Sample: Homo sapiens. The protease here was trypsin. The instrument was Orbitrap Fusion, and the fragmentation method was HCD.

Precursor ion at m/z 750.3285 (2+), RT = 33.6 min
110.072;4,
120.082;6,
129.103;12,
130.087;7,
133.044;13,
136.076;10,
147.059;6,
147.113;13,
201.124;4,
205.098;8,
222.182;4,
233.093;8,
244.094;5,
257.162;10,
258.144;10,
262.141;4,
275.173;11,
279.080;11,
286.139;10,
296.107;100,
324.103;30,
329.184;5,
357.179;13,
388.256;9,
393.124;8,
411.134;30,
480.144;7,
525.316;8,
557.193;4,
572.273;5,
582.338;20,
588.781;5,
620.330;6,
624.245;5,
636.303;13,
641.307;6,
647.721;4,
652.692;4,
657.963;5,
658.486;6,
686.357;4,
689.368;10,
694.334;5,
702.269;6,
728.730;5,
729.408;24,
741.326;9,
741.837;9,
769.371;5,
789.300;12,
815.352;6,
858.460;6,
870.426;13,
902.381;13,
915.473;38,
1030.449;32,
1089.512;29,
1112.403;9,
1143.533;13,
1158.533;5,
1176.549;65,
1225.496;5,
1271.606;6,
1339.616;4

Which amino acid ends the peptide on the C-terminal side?
K = lysine.

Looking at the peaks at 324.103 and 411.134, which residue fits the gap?
The gap amounts to 87.031; the matching residue is serine (S) at residue mass 87.032.

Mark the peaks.
m/z 110.072: imm(H)
m/z 120.082: imm(F)
m/z 129.103: y1-H2O
m/z 130.087: y1-NH3
m/z 133.044: a1
m/z 136.076: imm(Y)
m/z 147.113: y1
m/z 205.098: internal FG
m/z 257.162: y2-H2O
m/z 258.144: y2-NH3
m/z 275.173: y2
m/z 296.107: a2
m/z 324.103: b2
m/z 388.256: y3
m/z 393.124: b3-H2O
m/z 411.134: b3
m/z 525.316: y4
m/z 582.338: y5
m/z 588.781: y10++
m/z 729.408: y6
m/z 741.326: precursor-H2O++
m/z 858.460: y7
m/z 915.473: y8
m/z 1089.512: y9
m/z 1112.403: b9
m/z 1158.533: y10-H2O
m/z 1176.549: y10
m/z 1225.496: b10
m/z 1339.616: y11

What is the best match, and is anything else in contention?
C[+57.0215]YSC[+71.0371]GEFGHIQK, highly likely, 90%

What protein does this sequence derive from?
CCHC-type zinc finger nucleic acid binding protein (CNBP, P62633), residues 119 to 130.